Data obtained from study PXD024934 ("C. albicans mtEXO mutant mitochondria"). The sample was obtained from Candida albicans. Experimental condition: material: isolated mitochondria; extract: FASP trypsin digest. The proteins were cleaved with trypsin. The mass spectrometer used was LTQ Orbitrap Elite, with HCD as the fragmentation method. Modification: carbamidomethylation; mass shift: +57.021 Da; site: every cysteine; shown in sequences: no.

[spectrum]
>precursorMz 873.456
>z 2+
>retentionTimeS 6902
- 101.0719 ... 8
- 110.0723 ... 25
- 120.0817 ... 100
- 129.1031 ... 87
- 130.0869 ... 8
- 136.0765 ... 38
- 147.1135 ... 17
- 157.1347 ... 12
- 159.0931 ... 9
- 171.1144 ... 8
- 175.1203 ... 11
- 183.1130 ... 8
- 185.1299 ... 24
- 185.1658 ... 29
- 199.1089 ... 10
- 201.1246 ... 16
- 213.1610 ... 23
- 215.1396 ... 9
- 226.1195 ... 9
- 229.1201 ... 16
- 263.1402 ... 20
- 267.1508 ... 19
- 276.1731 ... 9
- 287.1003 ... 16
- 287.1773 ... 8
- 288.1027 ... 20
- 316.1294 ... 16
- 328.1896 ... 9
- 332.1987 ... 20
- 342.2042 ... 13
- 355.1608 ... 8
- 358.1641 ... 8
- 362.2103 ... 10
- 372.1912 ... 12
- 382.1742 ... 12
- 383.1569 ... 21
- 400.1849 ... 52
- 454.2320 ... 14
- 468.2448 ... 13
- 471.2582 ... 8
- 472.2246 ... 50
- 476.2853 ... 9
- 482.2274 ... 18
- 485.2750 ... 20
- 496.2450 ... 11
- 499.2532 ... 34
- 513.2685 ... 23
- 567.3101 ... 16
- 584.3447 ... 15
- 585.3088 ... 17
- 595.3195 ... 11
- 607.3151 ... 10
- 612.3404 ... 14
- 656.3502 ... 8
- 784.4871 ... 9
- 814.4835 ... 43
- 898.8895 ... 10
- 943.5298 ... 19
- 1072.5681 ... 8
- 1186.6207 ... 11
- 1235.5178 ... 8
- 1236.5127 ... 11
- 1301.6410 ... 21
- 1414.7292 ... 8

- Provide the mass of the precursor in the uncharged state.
  The calculation (m/z − 1.00728) × 2 returns 1744.897 Da.

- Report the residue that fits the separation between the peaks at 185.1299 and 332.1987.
  Between the peaks lies a gap of 147.0688, matching phenylalanine (F), for which the residue mass is 147.0684.

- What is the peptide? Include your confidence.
  IAFLDNEEPQLTLSR
Match confidence: fairly high, 90%

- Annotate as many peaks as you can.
  - Imm-Q, 101.0719
- Imm-F, 120.0817
- a2, 157.1347
- y1, 175.1203
- b2, 185.1299
- b3, 332.1987
- internal EPQ, 355.1608
- internal EPQL, 468.2448
- y4, 476.2853
- b6-H2O, 656.3502
- y7, 814.4835
- y8, 943.5298
- y9, 1072.5681
- y10, 1186.6207
- y11, 1301.6410
- y12, 1414.7292

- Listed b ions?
  b2 and b3.

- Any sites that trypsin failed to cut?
  Zero.

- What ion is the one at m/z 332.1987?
  You are looking at b3 at m/z 332.1987, which corresponds to the first 3 residues (IAF), charge 1+.